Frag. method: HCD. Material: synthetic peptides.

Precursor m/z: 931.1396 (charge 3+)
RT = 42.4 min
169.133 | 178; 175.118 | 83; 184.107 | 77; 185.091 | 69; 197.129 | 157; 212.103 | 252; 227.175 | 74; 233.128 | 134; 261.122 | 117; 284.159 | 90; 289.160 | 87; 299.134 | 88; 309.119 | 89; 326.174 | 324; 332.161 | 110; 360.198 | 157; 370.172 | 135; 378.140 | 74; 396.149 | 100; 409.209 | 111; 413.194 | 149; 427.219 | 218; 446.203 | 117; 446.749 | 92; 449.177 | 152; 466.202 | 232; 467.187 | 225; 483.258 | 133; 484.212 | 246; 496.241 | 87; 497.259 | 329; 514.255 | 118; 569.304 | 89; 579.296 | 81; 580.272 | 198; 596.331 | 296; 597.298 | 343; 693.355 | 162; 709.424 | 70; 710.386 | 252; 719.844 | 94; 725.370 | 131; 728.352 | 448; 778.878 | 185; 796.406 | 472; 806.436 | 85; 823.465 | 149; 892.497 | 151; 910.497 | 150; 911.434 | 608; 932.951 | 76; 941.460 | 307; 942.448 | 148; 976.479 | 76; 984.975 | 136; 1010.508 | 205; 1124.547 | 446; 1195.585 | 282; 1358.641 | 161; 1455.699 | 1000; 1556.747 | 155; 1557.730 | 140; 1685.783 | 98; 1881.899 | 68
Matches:
1. NPNSAILLSPVETPYANVDAEVHANR [confident]
PTMs: none
Formula: C121H191N35O41
Error: +1.2 ppm
Backbone bonds with an ion: 21 of 25
Precursor neutral mass: 2790.397 Da
Order taken from the database: N1-P2, N3-A5, P10-V11
Labelled peaks:
ion	m/z
y13	1455.70
y8	911.43
y7	796.41
y13++	728.35
y10	1124.55
b6	597.30
y4	497.26
y17++	941.46
y5	596.33
y11	1195.59
b2	212.10
b7	710.39
b5	484.21
b5-H2O	466.20
b5-NH3	467.19
PVET internal	427.22
y9	1010.51
b6-NH3	580.27
y14++	778.88
PV-CO internal	169.13
b7-NH3	693.36
y12	1358.64
PV internal	197.13
y3	360.20
y14	1556.75
b9-H2O	892.50
b9	910.50
b8	823.47
y18++	984.98
PNSA internal	370.17
PY-CO internal	233.13
PNSAI internal	483.26
y6	725.37
PY internal	261.12
PYAN internal	446.20
PYA internal	332.16
b4-NH3	396.15
y15	1685.78
y13-NH3++	719.84
SPV internal	284.16
a6	569.30
b3-NH3	309.12
PNS internal	299.13
y2	289.16
b8-NH3	806.44
y1	175.12
b6-H2O	579.30
a2	184.11
y17-NH3++	932.95
IL internal	227.18
SP internal	185.09
y17	1881.90